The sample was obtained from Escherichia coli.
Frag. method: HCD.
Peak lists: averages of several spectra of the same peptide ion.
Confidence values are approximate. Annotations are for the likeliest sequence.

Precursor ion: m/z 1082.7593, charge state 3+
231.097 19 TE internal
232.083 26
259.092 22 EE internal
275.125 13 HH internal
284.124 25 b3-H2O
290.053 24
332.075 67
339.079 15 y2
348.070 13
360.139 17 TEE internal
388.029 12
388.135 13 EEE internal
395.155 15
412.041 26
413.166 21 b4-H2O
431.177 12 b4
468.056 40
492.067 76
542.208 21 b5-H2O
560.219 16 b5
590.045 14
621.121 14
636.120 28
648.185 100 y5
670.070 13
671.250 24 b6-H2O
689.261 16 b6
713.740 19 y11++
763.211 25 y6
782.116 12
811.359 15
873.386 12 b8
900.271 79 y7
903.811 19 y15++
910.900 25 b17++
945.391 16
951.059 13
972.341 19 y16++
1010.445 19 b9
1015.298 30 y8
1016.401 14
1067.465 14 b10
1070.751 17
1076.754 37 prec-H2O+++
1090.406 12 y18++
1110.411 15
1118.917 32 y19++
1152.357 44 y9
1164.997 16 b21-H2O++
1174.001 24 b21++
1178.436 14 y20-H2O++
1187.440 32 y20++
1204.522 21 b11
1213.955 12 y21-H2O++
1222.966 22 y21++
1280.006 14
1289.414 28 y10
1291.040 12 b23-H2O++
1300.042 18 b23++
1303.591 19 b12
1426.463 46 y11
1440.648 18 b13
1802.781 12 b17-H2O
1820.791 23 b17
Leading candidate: EATEEELAHGHVHGAHDHHHDHDHDGC(+57.02)C(+57.02)
Conf.: almost certain, 99%
Modifications: carbamidomethylation on C27 and carbamidomethylation on C28; Formula: C130H180N48O48S2; Intensity explained: 68%